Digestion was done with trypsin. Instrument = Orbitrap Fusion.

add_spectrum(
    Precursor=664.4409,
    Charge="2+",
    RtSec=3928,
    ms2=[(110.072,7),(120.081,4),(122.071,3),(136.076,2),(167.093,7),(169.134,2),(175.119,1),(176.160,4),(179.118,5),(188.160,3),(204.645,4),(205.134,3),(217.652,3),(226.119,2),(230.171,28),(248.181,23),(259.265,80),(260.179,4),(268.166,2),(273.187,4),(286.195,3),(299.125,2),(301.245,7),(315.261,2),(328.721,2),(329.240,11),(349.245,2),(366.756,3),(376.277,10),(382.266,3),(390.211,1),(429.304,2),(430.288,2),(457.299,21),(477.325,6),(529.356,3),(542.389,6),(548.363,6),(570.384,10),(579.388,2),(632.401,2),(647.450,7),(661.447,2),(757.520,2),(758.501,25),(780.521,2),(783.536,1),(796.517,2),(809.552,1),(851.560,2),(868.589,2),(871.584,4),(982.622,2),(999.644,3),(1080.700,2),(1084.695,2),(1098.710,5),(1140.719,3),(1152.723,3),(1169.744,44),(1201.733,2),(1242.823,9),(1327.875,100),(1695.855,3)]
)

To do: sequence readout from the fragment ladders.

Precursor at m/z 664.4409 and 2+, hence neutral mass 1326.867 Da.

Beginning at water plus a proton (19.018), read the y ions from the C-terminus:
y1 376.277: +357.259 = K(+229.16)
y2 477.325: +101.048 = T
y3 548.363: +71.038 = A
y4 661.447: +113.084 = L/I
y5 758.501: +97.054 = P
y6 871.584: +113.083 = L/I
y7 999.644: +128.060 = Q
Between the last y ion and the whole peptide (MH+): 328.23 = V with the terminal +229.16

b series from the N-terminal end, starting value H+ (1.007):
b1 329.240: +328.233 = V with the terminal +229.16
b2 457.299: +128.059 = Q
b3 570.384: +113.085 = L/I
b5 780.521: +210.137 = a gap that may be L/I + P (this step gives no order)
b6 851.560: +71.039 = A
The last b ion falls 458.30 short of MH+ minus water, which corresponds to a gap that may be K(+229.16) + T (this step gives no order)

Record: peptide [+229.1629]-VQLPLATK[+229.1629], matched; mass 1326.864 Da, calculated. Telling L from I takes more than these masses.

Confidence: confident, 99%
Matched peaks: 376.277 is y1, 477.325 is y2, 548.363 is y3, 661.447 is y4, 758.501 is y5, 871.584 is y6, 999.644 is y7, 329.240 is b1, 457.299 is b2, 570.384 is b3, 780.521 is b5, 851.560 is b6, 982.622 is y7-NH3, 301.245 is a1, 429.304 is a2, 542.389 is a3, 1327.875 is precursor, 230.171 is intact tag